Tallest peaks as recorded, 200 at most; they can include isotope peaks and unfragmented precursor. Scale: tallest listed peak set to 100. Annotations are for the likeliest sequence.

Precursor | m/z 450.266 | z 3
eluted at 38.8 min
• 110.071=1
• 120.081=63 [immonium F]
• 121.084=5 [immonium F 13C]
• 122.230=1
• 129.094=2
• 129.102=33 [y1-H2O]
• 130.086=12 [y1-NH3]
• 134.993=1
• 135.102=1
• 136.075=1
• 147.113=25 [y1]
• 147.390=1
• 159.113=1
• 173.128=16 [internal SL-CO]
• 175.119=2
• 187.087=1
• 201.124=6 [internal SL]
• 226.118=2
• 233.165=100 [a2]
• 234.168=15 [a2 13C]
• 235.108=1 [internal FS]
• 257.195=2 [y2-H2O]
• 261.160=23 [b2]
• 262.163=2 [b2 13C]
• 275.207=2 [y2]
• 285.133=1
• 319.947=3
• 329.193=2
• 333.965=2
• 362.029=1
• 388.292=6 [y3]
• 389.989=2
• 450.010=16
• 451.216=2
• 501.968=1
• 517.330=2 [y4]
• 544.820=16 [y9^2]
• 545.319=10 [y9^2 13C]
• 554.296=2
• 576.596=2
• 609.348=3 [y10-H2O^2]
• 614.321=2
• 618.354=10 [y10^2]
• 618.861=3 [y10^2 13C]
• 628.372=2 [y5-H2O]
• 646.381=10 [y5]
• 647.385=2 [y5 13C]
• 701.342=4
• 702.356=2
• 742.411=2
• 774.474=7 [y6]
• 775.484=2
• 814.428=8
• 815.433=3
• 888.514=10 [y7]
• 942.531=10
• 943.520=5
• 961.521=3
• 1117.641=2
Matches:
#1 LFSLNKEELKK | 99%
Mods: none; Source protein: Epidermal growth factor receptor kinase substrate 8-like protein 2 (EPS8L2, Q9H6S3); Position in protein: 658-668; Taxon: Homo sapiens; Observed mass: 1347.776 Da

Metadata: Source species: Homo sapiens. Fragmentation used: HCD.